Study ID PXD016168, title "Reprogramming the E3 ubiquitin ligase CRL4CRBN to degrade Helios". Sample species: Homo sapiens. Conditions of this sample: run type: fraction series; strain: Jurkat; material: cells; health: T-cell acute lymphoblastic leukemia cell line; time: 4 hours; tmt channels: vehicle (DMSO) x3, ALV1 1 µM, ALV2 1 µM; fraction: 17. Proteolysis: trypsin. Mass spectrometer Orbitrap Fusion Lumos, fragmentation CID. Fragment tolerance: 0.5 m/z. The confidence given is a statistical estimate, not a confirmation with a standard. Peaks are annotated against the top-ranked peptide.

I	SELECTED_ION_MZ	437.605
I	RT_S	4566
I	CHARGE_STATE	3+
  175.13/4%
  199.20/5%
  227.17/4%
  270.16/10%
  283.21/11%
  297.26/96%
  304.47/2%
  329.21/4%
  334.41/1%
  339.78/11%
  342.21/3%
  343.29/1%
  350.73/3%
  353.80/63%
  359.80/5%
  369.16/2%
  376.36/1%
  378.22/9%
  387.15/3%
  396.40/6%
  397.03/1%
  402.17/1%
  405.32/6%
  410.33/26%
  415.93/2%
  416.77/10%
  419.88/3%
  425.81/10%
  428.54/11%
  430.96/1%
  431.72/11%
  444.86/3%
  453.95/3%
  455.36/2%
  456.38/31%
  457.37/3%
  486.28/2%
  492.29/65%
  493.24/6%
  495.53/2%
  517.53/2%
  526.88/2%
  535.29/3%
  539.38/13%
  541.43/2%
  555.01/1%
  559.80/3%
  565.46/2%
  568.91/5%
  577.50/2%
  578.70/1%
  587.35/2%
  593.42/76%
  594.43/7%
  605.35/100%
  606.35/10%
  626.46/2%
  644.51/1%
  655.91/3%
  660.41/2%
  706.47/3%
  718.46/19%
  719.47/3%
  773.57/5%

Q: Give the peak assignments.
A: 175.13 = y1, 297.26 = b3(2+), 353.80 = b4(2+), 359.80 = y6(2+), 405.32 = y3, 410.33 = b5(2+), 428.54 = y7(2+), 431.72 = p-H2O(3+), 453.95 = b6(2+), 456.38 = b2, 457.37 = b2 iso1, 492.29 = y4, 493.24 = y4 iso1, 565.46 = a3, 568.91 = b8(2+), 587.35 = y5-H2O, 593.42 = b3, 594.43 = b3 iso1, 605.35 = y5, 606.35 = y5 iso1, 706.47 = b4, 718.46 = y6, 719.47 = y6 iso1

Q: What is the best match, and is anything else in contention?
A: (tmt)-LIHILSTER
Assignment confidence: almost certain

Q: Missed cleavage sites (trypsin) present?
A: The peptide contains none.